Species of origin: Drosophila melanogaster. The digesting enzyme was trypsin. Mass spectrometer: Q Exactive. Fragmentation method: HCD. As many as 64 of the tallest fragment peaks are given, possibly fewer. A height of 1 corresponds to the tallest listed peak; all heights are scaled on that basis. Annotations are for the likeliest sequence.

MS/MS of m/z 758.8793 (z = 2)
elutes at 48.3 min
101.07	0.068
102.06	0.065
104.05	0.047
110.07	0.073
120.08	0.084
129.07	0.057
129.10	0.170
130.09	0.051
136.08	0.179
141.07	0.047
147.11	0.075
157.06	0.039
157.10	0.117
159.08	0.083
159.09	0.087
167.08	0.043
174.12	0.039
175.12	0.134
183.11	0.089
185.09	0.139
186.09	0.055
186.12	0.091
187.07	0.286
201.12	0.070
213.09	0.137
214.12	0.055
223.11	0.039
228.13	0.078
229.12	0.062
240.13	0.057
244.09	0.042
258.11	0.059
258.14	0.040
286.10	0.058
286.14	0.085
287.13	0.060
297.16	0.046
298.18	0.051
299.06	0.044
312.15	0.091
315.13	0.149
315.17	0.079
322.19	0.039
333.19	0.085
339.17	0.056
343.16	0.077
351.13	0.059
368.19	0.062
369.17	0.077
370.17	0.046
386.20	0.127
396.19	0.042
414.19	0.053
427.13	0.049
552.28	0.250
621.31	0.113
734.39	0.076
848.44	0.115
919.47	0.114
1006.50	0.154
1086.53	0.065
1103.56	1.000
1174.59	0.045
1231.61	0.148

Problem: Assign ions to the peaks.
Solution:
mz,ion
175.12,y1
322.19,y2
621.31,y5
734.39,y6
848.44,y7
919.47,y8
1006.50,y9
1103.56,y10
552.28,y10²⁺
1174.59,y11
1231.61,y12
187.07,b2
286.14,b3
343.16,b4
1086.53,y10-NH3
396.19,b5-H2O
159.08,a2
258.14,a3
315.17,a4
101.07,internal-GA-CO
129.07,internal-GA
129.10,internal-VG-CO
157.10,internal-VG
167.08,internal-PS-H2O
185.09,internal-PS
186.09,internal-AN
201.12,internal-EV-CO
228.13,internal-NL
229.12,internal-EV
370.17,internal-PSAN
386.20,internal-SANL
102.06,immonium E
120.08,immonium F

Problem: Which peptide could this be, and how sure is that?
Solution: GEVGAPSANLNNAFR [confident]